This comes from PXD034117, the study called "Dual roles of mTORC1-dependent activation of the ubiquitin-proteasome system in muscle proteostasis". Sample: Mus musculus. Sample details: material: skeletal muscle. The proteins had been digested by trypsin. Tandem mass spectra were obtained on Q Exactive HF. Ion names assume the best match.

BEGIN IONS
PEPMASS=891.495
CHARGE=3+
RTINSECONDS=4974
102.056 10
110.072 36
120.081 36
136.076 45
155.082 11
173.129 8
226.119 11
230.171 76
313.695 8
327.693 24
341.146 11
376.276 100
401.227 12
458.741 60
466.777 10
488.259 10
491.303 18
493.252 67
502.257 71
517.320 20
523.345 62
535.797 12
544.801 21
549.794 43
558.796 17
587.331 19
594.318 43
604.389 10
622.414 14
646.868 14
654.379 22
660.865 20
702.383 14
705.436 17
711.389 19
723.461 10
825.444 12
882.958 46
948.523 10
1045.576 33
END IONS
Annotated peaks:
y1 +K(tmt)	376.276
y2 +D	491.303
y3 +L	604.389
y4 +T	705.436
y7 +GAD	948.523
y8 +P	1045.576
b3 +(tmt)-SVT	517.320
b4 +H	654.379
b4 2+	327.693
b5 2+ +F	401.227
b6 2+ +D	458.741
b7 2+ +S	502.257
b8 2+ +L	558.796
b9 2+ +A	594.318
b7-H2O 2+	493.252
b8-H2O 2+	549.794
int. PG	155.082
int. PGA	226.119
int. PGAD	341.146
H immonium	110.072
F immonium	120.081
cleaved tag	230.171
Assignment: (tmt)-SVTHFDSLAVIDIPGADTLDK(tmt)
ID confidence: 99%
Lower-ranked matches: none in contention
Modified residues: a TMT 6/10/11-plex tag on the N-terminus and a TMT 6/10/11-plex tag on K21
Chemical formula: C114[13C]8H196N26[15N]2O38
Theoretical neutral mass: 2671.4474 Da
Bond coverage: 13 of 20
Protein match: Long-chain-fatty-acid--CoA ligase 4 (Acsl4, Q9QUJ7)
Location: 61-81
Species: Mus musculus
Neutral mass: 2671.463 Da
Order not shown by the fragments: S1-T3, V10-I13, G15-D17